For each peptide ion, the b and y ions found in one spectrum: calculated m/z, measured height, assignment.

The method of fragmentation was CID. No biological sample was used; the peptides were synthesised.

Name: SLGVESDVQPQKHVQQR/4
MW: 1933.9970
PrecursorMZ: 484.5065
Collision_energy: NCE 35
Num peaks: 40
175.119 1 y1
201.123 4 b2
216.122 1 y3++
223.126 1 y5+++
258.145 1 b3
265.656 1 y4++
265.824 1 y6+++
303.178 1 y2
308.510 1 y7+++
357.213 1 b4
383.548 1 y9+++
398.233 1 y6++
416.570 1 y10+++
431.236 1 y3
454.913 1 y11+++
462.262 1 y7++
469.241 1 b13+++
502.263 1 b14+++
510.789 2 y8++
526.938 8 y13+++
530.305 1 y4
544.950 1 b15+++
559.960 3 y14+++
573.288 1 b6
574.818 1 y9++
578.968 100 y15+++
587.636 1 b16+++
624.352 1 y10++
634.828 1 b12++
667.363 1 y5
688.315 1 b7
703.357 1 b13++
725.381 1 y12++
787.383 1 b8
789.903 1 y13++
795.458 1 y6
839.437 1 y14++
915.442 1 b9
923.517 1 y7
1020.570 1 y8

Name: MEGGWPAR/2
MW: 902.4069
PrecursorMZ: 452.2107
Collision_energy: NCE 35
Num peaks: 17
175.119 2 y1
246.156 1 y2
261.090 37 b2
265.148 1 y4++
293.658 1 y5++
318.112 5 b3
322.169 1 y6++
343.209 34 y3
375.133 12 b4
386.690 2 y7++
529.288 11 y4
561.213 14 b5
586.310 5 y5
643.331 100 y6
658.265 1 b6
729.302 2 b7
772.374 13 y7

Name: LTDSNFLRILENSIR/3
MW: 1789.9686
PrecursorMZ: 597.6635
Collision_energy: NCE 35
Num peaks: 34
175.119 1 y1
188.121 1 y3++
215.139 6 b2
288.203 1 y2
309.664 1 y5++
330.166 1 b3
366.206 1 y6++
375.235 1 y3
417.198 1 b4
422.748 1 y7++
474.251 4 b8++
489.278 6 y4
500.799 5 y8++
531.241 10 b5
557.341 4 y9++
587.335 11 b10++
618.321 17 y5
630.875 6 y10++
651.856 6 b11++
678.309 1 b6
687.896 5 y11++
708.878 1 b12++
731.405 14 y6
731.412 14 y12++
752.394 1 b13++
788.926 100 y13++
791.393 2 b7
839.450 28 y14++
844.489 20 y7
947.495 1 b8
1000.590 1 y8
1060.579 2 b9
1173.663 1 b10
1302.705 1 b11

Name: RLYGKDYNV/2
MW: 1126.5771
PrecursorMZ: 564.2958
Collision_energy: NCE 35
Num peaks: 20
232.129 17 y2
270.192 17 b2
309.690 1 b5++
348.172 1 y6++
367.203 8 b6++
395.193 16 y3
429.703 1 y7++
433.256 45 b3
448.735 76 b7++
490.277 27 b4
505.756 100 b8++
510.219 7 y4
618.372 56 b5
638.314 4 y5
695.336 6 y6
733.399 77 b6
858.399 8 y7
896.462 54 b7
971.483 7 y8
1010.505 2 b8

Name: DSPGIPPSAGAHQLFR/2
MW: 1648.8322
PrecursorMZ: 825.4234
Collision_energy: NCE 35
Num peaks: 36
300.119 1 b3
322.187 1 y2
357.140 4 b4
435.271 1 y3
450.246 1 y8++
470.225 12 b5
493.762 1 y9++
542.288 3 y10++
563.330 1 y4
567.277 1 b6
590.815 100 y11++
608.291 1 b13++
647.357 1 y12++
664.330 1 b7
664.833 1 b14++
675.867 2 y13++
700.389 1 y5
724.394 25 y14++
738.367 1 b15++
751.362 1 b8
767.910 22 y15++
771.426 2 y6
828.448 1 y7
879.421 1 b10
899.485 1 y8
950.458 1 b11
986.517 1 y9
1083.569 3 y10
1087.517 1 b12
1180.622 96 y11
1215.575 1 b13
1293.706 1 y12
1328.659 1 b14
1350.728 1 y13
1447.781 1 y14
1475.728 1 b15

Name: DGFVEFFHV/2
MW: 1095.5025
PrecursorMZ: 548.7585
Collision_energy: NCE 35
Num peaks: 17
173.056 1 b2
255.145 17 y2
275.145 12 y4++
320.124 71 b3
389.200 2 y6++
402.214 18 y3
419.193 39 b4
462.734 23 y7++
490.219 19 b8++
491.245 7 y8++
678.325 100 y5
695.304 8 b6
777.393 97 y6
842.372 7 b7
924.461 3 y7
979.431 3 b8
981.483 1 y8

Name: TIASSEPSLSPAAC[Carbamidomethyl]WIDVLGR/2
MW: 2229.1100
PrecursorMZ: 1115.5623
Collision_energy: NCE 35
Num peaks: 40
345.224 4 y3
373.208 1 b4
444.293 6 y4
460.240 1 b5
559.320 12 y5
589.283 8 b6
629.324 1 y11++
672.404 8 y6
686.336 1 b7
729.382 1 y13++
773.368 1 b8
821.424 34 y15++
858.483 12 y7
885.946 3 y16++
886.452 12 b9
929.462 7 y17++
972.978 31 y18++
973.484 31 b10
1008.496 25 y19++
1018.514 16 y8
1065.038 1 y20++
1070.536 1 b11
1089.551 11 y9
1141.573 2 b12
1160.588 4 y10
1212.611 4 b13
1257.641 100 y11
1344.673 77 y12
1372.641 3 b14
1457.757 7 y13
1544.789 3 y14
1558.721 2 b15
1641.842 91 y15
1671.805 5 b16
1770.884 4 y16
1786.832 2 b17
1857.916 2 y17
1885.900 4 b18
1944.948 1 y18
1998.984 4 b19